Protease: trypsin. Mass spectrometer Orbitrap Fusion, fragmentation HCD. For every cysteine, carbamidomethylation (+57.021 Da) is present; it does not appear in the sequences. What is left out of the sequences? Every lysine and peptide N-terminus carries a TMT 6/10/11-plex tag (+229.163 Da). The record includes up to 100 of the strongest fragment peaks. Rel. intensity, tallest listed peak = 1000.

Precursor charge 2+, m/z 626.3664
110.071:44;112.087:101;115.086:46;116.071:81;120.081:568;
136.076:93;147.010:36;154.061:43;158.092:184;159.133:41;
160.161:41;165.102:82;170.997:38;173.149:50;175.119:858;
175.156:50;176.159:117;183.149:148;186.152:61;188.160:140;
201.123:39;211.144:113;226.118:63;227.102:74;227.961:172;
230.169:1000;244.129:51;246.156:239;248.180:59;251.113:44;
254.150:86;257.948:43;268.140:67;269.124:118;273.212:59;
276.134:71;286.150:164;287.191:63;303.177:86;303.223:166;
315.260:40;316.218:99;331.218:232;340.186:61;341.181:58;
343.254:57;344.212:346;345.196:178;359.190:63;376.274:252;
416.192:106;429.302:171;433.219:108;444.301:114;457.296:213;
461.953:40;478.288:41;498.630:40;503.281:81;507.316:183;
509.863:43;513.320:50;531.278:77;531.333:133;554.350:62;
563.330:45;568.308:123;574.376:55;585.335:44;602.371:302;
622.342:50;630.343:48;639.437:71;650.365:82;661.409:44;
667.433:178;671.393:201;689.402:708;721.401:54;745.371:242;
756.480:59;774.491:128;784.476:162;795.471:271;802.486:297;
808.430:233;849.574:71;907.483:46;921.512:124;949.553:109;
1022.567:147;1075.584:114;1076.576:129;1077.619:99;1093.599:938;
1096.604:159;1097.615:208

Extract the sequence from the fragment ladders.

Since the precursor at m/z 626.3664 has charge 2+, its neutral mass is 1250.718 Da.

The y series is read from the C-terminus and starts from water plus a proton (19.018):
y1 175.119: +156.101 = R
y2 303.177: +128.058 = Q
y4 563.330: +260.153 = possibly F + L/I
y5 650.365: +87.035 = S
y6 721.401: +71.036 = A
y7 808.430: +87.029 = S
y8 921.512: +113.082 = L/I
Mass difference, last y ion to MH+: 330.21 = T with the terminal +229.16

b series from the N-terminal end, starting value H+ (1.007):
b1 331.218: +330.211 = T with the terminal +229.16
b2 444.301: +113.083 = L/I
b3 531.333: +87.032 = S
b4 602.371: +71.038 = A
b5 689.402: +87.031 = S
b6 802.486: +113.084 = L/I
b7 949.553: +147.067 = F
b8 1077.619: +128.066 = Q
Final b -> MH+ less water: 156.10 = R

The sequence assigned to this spectrum is TLSASLFQR, and its computed mass is 1250.719 Da. The mass differences alone cannot distinguish L from I.

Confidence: 0.99
What each peak is: intact tag at 230.169; y1 at 175.119; b5 at 689.402; F immonium at 120.081; b4 at 602.371; b6 at 802.486; y7 at 808.430; b1 at 331.218; b5-H2O at 671.393; y1-NH3 at 158.092; a1 at 303.223; y2-NH3 at 286.150; b6-H2O at 784.476; b3 at 531.333; a6 at 774.491; y8 at 921.512; b2 at 444.301; b7 at 949.553; y3-NH3 at 433.219; R-NH3 immonium at 112.087; b8 at 1077.619; y2 at 303.177; y5 at 650.365; int LSAS at 359.190; a4 at 574.376; y6 at 721.401; b3-H2O at 513.320; y4 at 563.330; a5 at 661.409